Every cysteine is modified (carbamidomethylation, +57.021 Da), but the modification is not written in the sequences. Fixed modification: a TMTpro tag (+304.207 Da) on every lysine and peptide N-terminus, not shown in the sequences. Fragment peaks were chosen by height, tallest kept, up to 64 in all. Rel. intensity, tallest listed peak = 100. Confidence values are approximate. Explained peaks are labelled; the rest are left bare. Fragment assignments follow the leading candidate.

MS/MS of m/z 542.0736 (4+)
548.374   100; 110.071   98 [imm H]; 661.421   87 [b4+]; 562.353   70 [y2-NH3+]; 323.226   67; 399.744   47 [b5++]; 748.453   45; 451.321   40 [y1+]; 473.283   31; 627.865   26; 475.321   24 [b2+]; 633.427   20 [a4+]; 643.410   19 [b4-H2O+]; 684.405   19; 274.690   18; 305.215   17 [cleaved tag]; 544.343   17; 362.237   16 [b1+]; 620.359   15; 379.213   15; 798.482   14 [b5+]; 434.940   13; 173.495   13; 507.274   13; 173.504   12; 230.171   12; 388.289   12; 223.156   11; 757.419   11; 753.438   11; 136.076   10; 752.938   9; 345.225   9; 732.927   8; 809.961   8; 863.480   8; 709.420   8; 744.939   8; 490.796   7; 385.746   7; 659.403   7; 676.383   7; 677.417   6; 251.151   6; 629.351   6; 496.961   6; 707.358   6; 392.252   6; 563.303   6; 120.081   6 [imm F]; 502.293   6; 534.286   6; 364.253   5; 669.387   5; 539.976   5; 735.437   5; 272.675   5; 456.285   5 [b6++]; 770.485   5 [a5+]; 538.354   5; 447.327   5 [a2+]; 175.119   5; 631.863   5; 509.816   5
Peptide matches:
* GLVSHLFPHRHQK isolated at M+1: 0.50
* GLVSHLFPHRHQ(deam)K: 0.30
Deamidation and a 13C precursor both add about 1 Da.
Source protein: nucleoside-diphosphate kinase (Nme4, Q9D0C5)
Location: 124-136
Taxon: Mus musculus

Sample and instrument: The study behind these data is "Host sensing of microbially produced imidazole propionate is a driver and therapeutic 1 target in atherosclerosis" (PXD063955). The sample material stems from Mus musculus. Enzymatic digestion was performed using trypsin. Run on Orbitrap Fusion, fragmented with HCD.